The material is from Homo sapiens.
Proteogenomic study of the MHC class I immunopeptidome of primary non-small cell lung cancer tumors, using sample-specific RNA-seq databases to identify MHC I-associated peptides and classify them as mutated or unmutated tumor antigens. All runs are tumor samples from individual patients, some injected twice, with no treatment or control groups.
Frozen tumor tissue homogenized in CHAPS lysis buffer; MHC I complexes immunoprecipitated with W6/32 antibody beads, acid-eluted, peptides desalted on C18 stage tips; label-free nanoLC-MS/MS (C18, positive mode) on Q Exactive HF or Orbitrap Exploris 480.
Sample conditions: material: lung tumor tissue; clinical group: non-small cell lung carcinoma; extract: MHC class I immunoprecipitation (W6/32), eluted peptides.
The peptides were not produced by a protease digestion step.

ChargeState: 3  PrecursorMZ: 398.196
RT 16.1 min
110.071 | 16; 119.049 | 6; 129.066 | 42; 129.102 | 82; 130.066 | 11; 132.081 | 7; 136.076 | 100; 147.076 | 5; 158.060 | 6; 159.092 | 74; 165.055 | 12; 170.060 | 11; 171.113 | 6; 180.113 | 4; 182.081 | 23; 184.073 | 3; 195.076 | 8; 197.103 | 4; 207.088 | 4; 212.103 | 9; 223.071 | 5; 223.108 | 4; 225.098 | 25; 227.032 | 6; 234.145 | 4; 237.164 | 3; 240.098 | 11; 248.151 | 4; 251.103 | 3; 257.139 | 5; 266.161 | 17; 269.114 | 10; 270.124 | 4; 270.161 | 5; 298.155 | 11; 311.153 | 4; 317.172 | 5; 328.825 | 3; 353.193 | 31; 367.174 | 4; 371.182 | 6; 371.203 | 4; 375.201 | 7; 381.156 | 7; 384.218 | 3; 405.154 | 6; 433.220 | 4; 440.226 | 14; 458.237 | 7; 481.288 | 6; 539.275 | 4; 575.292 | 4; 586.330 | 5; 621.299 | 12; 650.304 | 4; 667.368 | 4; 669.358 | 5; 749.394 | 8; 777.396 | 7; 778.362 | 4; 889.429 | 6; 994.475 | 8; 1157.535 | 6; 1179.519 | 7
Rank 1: EQWKSHKSY
Confidence: confident, 99%
PTMs: none; Theoretical neutral mass: 1191.5673 Da; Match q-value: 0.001; Protein match: Immunoglobulin lambda constant 3 (IGLC3, P0DOY3); Species: Homo sapiens; Observed mass: 1191.566 Da; Residues whose order the peaks leave open: E1-W3, S5-K7
Fragment matches:
* 182.081 = y1
* 269.114 = y2
* 621.299 = y5
* 311.153 = y5²⁺
* 749.394 = y6
* 375.201 = y6²⁺
* 251.103 = y2-H2O
* 240.098 = b2-H2O
* 778.362 = b6-H2O
* 994.475 = b8-NH3
* 353.193 = internal-KSH
* 440.226 = internal-SHKS
* 481.288 = internal-KSHK
* 539.275 = internal-WKSH
* 110.071 = H immonium
* 136.076 = Y immonium
* 159.092 = W immonium